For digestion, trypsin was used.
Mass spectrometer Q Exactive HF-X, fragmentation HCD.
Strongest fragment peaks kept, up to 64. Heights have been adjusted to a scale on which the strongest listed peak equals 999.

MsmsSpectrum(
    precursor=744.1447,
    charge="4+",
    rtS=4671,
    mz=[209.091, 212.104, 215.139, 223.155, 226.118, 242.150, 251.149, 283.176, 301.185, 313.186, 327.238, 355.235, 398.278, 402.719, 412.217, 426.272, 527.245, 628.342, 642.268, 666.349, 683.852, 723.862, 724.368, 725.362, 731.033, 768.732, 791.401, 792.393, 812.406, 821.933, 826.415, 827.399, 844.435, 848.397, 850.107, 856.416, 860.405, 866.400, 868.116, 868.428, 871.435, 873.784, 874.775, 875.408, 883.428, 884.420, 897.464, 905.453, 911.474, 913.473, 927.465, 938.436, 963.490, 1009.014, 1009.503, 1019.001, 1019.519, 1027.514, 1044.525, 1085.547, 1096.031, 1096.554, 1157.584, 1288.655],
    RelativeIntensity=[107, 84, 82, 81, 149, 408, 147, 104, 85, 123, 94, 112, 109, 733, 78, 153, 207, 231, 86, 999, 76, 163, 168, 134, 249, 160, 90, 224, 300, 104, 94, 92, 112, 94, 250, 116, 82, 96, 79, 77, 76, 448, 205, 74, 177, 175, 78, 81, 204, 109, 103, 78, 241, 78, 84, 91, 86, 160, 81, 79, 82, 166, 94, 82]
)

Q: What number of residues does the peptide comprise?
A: Residues: 27.

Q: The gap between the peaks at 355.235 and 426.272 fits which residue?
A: Subtraction gives 71.037, which matches the residue mass of alanine (A) (71.037).

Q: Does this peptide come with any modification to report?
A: No, none.

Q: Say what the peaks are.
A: 402.719 -> y7²⁺; 412.217 -> y11³⁺; 666.349 -> y12²⁺; 723.862 -> y13²⁺; 792.393 -> y14²⁺; 856.416 -> y15²⁺; 963.490 -> y17²⁺; 1027.514 -> y18²⁺; 1096.031 -> y19²⁺; 731.033 -> y19³⁺; 768.732 -> y20³⁺; 812.406 -> y21³⁺; 850.107 -> y22³⁺; 873.784 -> y23³⁺; 911.474 -> y24³⁺; 242.150 -> b3; 355.235 -> b4; 426.272 -> b5; 821.933 -> b15²⁺; 1019.001 -> y18-NH3²⁺; 327.238 -> a4; 398.278 -> a5; 215.139 -> TI internal; 223.155 -> LH-CO internal; 251.149 -> LH internal; 724.368 -> y13²⁺ iso1

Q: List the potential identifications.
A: AGLLALMLHQTIQHDPLTTDLRSSADR
How sure: 99%

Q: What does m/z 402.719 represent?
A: m/z 402.719 is due to y7²⁺, that is, the last 7 residues (LRSSADR), charge 2+.